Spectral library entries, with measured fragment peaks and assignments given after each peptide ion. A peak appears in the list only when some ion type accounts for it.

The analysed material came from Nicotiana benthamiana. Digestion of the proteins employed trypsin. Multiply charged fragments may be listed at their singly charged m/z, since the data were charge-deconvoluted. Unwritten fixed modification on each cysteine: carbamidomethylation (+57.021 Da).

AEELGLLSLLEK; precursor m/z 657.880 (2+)
• 102.055 144 "imm(E)"
• 129.102 81 "y1-H2O+"
• 130.086 71 "y1-NH3+"
• 147.113 155 "y1+"
• 171.113 35 "internal LG"
• 173.092 523 "a2+"
• 173.128 32 "internal LS-CO"
• 201.087 999 "b2+"
• 201.123 46 "internal LS"
• 215.139 108 "internal EL-CO"
• 225.123 40 "internal EL-H2O"
• 241.082 29 "internal EE-H2O"
• 243.134 65 "internal EL"
• 258.145 101 "y2-H2O+"
• 259.092 48 "internal EE"
• 276.155 109 "y2+"
• 284.196 30 "internal LGL"
• 296.196 48 "internal LLS-H2O"
• 300.155 27 "internal ELG"
• 314.206 35 "internal LLS"
• 330.129 517 "b3+"
• 354.166 32 "internal EEL-H2O"
• 371.228 29 "y3-H2O+"
• 372.176 28 "internal EEL"
• 389.239 141 "y3+"
• 484.313 51 "y4-H2O+"
• 500.235 41 "b5+"
• 502.322 91 "y4+"
• 589.355 365 "y5+"
• 613.321 37 "b6+"
• 613.354 27 "y11-H2O++"
• 702.439 408 "y6+"
• 815.523 173 "y7+"
• 872.544 984 "y8+"
• 985.629 337 "y9+"
• 1096.660 60 "y10-H2O+"
• 1114.671 297 "y10+"
Chance of being right: 0.99